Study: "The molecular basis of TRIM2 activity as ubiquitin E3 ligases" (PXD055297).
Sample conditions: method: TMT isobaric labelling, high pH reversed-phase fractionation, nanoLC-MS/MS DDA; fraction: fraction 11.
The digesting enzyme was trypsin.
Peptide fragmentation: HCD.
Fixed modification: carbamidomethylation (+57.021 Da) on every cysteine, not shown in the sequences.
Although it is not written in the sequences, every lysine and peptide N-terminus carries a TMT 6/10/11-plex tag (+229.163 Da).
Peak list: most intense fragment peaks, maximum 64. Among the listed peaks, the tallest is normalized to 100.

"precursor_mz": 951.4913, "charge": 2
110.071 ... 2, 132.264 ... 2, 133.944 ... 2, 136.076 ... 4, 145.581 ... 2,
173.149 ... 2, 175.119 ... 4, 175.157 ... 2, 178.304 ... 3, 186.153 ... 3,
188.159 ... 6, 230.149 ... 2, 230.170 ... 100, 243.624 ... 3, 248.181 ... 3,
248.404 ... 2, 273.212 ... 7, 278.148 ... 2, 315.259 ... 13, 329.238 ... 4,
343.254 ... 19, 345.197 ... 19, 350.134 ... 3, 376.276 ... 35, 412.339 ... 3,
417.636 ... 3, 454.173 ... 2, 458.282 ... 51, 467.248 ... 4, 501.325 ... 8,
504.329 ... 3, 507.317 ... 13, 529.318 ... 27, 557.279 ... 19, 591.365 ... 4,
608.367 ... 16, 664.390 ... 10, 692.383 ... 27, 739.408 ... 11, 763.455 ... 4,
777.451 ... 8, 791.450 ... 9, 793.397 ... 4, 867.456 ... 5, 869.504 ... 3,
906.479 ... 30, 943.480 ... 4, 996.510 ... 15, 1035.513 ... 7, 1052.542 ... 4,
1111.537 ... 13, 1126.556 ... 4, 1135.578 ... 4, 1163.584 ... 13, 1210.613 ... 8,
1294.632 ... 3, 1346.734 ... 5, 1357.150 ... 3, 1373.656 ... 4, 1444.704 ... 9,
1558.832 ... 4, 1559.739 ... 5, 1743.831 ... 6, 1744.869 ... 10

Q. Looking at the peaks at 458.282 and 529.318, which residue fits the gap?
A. The interval measures 71.036 and matches alanine (A), residue mass 71.037.

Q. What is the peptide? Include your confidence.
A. IDAYVDEQMTMK
How sure: very strong, 99%

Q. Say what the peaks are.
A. Imm-Y at 136.076; tag ion at 230.170; a1 at 315.259; b1 at 343.254; int DAY at 350.134; y1 at 376.276; b2 at 458.282; a3 at 501.325; y2 at 507.317; b3 at 529.318; y3 at 608.367; a4 at 664.390; b4 at 692.383; y4 at 739.408; a5 at 763.455; b5 at 791.450; y5 at 867.456; b6 at 906.479; y6 at 996.510; b7 at 1035.513; y7 at 1111.537; a8 at 1135.578; b8 at 1163.584; y8 at 1210.613; b9 at 1294.632; y9 at 1373.656; y10 at 1444.704; y11 at 1559.739

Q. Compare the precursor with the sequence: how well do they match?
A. The error is 0.0 ppm, given a calculated m/z of 951.4913.

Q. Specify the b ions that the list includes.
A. b1, b2, b3, b4, b5, b6, b7, b8 and b9.

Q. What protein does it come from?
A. Protein FAM193A (FAM193A, P78312, Homo sapiens), residues 139 to 150 (not unique: other genes encoding it, 1).

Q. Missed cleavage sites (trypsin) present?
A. No.